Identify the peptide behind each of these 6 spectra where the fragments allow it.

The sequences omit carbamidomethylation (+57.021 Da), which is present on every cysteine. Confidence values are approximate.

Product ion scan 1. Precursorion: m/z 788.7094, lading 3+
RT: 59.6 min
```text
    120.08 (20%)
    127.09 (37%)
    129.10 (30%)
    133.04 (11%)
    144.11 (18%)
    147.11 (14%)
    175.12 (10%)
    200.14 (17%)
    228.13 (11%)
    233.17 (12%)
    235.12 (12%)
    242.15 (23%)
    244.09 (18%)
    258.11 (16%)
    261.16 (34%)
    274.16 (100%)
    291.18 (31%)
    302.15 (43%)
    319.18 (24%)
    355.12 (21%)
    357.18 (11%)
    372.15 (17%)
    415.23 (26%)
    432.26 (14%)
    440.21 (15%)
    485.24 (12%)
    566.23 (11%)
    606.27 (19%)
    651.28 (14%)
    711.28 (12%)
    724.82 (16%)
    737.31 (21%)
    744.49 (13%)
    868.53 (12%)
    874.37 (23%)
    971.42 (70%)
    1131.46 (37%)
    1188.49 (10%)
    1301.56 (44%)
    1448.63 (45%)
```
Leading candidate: (carb)-KFIQENIFGICPHMTEDNK (0.99)
Chemical formula: C103H158N28O32S2
Error: +1.1 ppm
Peak assignments:
147.11 → y1 +K
261.16 → y2 +N
606.27 → y5 +TED
737.31 → y6 +M
874.37 → y7 +H
971.42 → y8 +P
1131.46 → y9 +C
566.23 → y9 2+
1301.56 → y11 +GI
651.28 → y11 2+
1448.63 → y12 +F
724.82 → y12 2+
319.18 → b2 +(carb)-KF
432.26 → b3 +I
129.10 → y1-H2O
302.15 → b2-NH3
415.23 → b3-NH3
144.11 → a1
291.18 → a2
200.14 → int(NI-CO)
228.13 → int(NI)
235.12 → int(PH)
242.15 → int(IQ)
244.09 → int(EN)
258.11 → int(QE)
357.18 → int(ENI)
372.15 → int(QEN)
485.24 → int(IQEN)
711.28 → int(PHMTED)
120.08 → F immonium
133.04 → C(cam) immonium

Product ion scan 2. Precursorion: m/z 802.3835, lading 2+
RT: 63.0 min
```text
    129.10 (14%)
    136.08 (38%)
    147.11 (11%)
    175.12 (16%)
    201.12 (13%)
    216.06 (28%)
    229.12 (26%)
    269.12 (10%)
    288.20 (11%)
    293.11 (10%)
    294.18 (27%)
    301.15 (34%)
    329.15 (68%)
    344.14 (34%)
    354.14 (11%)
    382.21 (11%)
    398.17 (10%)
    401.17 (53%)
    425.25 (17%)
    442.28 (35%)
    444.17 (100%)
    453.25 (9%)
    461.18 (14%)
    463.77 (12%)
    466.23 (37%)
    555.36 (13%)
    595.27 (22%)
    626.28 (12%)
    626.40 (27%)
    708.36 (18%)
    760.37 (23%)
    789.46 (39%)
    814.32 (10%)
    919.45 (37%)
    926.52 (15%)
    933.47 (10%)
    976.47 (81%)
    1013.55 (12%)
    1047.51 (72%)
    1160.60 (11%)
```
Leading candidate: (carb)-GDLDIAGPNLEGDFK (0.99)
Chemical formula: C69H106N18O26
Error: -0.1 ppm
Peak assignments:
147.11 → y1 +K
294.18 → y2 +F
466.23 → y4 +GD
595.27 → y5 +E
708.36 → y6 +L
919.45 → y8 +PN
976.47 → y9 +G
1047.51 → y10 +A
1160.60 → y11 +I
216.06 → b2 +(carb)-GD
329.15 → b3 +L
444.17 → b4 +D
129.10 → y1-H2O
301.15 → a3
201.12 → int(DL-CO)
229.12 → int(DL)
269.12 → int(GPN)
344.14 → int(DLD)
382.21 → int(GPNL)
626.28 → int(PNLEGD)

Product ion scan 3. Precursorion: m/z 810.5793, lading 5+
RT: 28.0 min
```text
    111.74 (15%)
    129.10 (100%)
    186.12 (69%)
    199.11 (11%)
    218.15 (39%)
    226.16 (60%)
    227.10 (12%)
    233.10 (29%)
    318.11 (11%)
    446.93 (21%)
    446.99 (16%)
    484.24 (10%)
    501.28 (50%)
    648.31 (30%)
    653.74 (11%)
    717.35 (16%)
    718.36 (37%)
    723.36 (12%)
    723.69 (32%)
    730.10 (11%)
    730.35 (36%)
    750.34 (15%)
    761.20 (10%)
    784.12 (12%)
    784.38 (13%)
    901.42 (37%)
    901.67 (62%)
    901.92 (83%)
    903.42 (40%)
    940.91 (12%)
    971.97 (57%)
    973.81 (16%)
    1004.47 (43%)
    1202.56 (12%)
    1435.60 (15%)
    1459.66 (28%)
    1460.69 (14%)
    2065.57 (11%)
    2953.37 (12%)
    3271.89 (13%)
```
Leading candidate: MEGKPENESEPKHEEEPKPEEKPEEEEKLEEEAK picked at isotope +1 (0.60)
Peak assignments:
218.15 → y2 +AK
718.36 → y6
1459.66 → y12
730.35 → y12 2+
971.97 → y16 2+
648.31 → y16 3+
723.36 → y18 3+ +PK
318.11 → b3 +MEG
940.91 → b16 2+
129.10 → y1-H2O
233.10 → a2
484.24 → int(EEPK)
750.34 → int(PKHEEE)
723.69 → y18 3+ iso1

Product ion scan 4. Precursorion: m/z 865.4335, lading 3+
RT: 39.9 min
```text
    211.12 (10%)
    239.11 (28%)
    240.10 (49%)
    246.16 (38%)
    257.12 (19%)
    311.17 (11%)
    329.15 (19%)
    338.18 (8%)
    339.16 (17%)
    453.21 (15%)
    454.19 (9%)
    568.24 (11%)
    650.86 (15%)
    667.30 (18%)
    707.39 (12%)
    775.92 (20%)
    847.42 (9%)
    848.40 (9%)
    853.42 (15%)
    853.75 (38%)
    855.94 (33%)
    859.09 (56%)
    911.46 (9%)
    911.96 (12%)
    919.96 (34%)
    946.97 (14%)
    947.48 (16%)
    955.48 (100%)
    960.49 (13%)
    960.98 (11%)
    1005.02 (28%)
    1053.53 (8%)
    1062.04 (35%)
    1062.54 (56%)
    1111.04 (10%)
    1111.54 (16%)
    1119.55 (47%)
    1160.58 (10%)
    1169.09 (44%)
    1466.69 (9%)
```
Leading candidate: QQVDNVAQCHIQLAQSLREEAR picked at isotope +1 (0.90)
Chemical formula: C106H177N37O37S
Peak assignments:
246.16 → y2 +AR
650.86 → y11 2+
707.39 → y12 2+ +I
775.92 → y13 2+ +H
855.94 → y14 2+ +C
919.96 → y15 2+ +Q
955.48 → y16 2+ +A
1005.02 → y17 2+ +V
1062.04 → y18 2+ +N
1119.55 → y19 2+ +D
1169.09 → y20 2+ +V
257.12 → b2 +QQ
847.42 → y14-NH3 2+
911.46 → y15-NH3 2+
946.97 → y16-NH3 2+
1053.53 → y18-NH3 2+
1111.04 → y19-NH3 2+
1160.58 → y20-NH3 2+
239.11 → b2-H2O
240.10 → b2-NH3
338.18 → b3-H2O
339.16 → b3-NH3
453.21 → b4-H2O
454.19 → b4-NH3
568.24 → b5-NH3
667.30 → b6-NH3
859.09 → p-H2O 3+
329.15 → int(VDN)
911.96 → y15-NH3 2+ iso1
1062.54 → y18 2+ iso1
1111.54 → y19-NH3 2+ iso1

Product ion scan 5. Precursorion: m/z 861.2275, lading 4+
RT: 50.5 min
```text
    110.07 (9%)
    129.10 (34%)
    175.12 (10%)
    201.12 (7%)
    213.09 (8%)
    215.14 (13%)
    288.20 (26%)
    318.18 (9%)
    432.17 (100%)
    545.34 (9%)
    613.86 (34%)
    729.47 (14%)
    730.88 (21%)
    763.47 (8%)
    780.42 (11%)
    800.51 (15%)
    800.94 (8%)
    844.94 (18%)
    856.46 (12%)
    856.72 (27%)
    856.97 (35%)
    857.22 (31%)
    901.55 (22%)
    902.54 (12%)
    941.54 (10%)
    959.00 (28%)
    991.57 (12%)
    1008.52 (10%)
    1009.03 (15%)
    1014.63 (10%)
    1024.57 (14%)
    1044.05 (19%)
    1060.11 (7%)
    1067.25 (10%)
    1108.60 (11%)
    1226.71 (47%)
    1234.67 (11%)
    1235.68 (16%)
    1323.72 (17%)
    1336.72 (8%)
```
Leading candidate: ELQEQLARQQVHVELDVAKPDLTAALKEIR picked at isotope +1 (0.90)
Chemical formula: C150H254N44O48
Peak assignments:
175.12 → y1 +R
288.20 → y2 +I
545.34 → y4 +KE
729.47 → y6 +AL
800.51 → y7 +A
901.55 → y8 +T
1014.63 → y9 +L
1226.71 → y11 +PD
613.86 → y11 2+
941.54 → y17 2+
1323.72 → b11
730.88 → b12 2+ +H
780.42 → b13 2+ +V
844.94 → b14 2+ +E
959.00 → b16 2+ +LD
1008.52 → b17 2+ +V
1044.05 → b18 2+ +A
215.14 → a2
856.46 → p-H2O 4+
856.72 → p-NH3 4+
213.09 → int(PD)
110.07 → H immonium
856.97 → p-NH3 4+ iso1
857.22 → p-NH3 4+ iso2
1009.03 → b17 2+ iso1

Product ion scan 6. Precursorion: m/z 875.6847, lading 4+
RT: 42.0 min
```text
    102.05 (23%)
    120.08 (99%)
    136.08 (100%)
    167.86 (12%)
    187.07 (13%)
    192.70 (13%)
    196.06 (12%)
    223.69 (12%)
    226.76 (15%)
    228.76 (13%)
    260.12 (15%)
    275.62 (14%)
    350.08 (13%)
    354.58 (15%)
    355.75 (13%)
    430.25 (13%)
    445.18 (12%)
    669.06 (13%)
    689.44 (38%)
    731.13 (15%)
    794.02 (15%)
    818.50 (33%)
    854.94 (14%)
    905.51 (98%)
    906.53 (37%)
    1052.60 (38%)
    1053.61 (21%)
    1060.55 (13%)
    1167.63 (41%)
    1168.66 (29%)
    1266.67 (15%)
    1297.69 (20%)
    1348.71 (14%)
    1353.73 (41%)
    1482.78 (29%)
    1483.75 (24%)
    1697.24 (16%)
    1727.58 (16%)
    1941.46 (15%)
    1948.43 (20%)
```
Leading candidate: RALSSQHQARIEIESFYEGEDFSETLTRAK picked at isotope +1 (0.50)
Peak assignments:
689.44 → y6
905.51 → y8 +SE
102.05 → E immonium
120.08 → F immonium
136.08 → Y immonium

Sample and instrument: The sample was sourced from Homo sapiens. The digest was prepared with trypsin. Precursors were fragmented using HCD.